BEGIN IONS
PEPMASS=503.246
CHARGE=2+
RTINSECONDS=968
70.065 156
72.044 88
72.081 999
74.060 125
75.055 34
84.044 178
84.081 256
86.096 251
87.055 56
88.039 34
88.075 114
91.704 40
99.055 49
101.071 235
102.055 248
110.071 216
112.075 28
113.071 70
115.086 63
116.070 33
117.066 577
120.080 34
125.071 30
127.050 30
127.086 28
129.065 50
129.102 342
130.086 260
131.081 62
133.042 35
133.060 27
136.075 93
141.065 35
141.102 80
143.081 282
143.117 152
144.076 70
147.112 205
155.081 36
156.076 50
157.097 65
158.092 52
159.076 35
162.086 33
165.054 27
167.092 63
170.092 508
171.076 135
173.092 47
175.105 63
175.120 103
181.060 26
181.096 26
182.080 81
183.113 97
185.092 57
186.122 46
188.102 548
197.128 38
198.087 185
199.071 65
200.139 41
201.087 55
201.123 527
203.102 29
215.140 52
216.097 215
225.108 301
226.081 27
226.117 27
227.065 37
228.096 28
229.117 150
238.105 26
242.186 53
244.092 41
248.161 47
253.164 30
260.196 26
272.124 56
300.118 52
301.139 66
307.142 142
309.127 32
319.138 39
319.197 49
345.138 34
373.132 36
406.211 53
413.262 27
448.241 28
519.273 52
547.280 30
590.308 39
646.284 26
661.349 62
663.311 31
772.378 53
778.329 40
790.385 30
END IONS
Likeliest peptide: (+57.02)-SAEAAAEATK
Est. probability: 0.70
Fragment assignments: 147.112 -> y1, 248.161 -> y2, 319.197 -> y3, 448.241 -> y4, 519.273 -> y5, 590.308 -> y6, 661.349 -> y7, 790.385 -> y8, 216.097 -> b2, 345.138 -> b3, 129.102 -> y1-H2O, 130.086 -> y1-NH3, 772.378 -> y8-H2O, 198.087 -> b2-H2O, 117.066 -> a1, 188.102 -> a2, 272.124 -> internal AEA, 74.060 -> immonium T, 84.044 -> immonium E-H2O, 84.081 -> immonium K-NH3, 102.055 -> immonium E

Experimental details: Sample conditions: genotype: wild type. The enzyme used for digestion was trypsin. Fragmentation was carried out by HCD.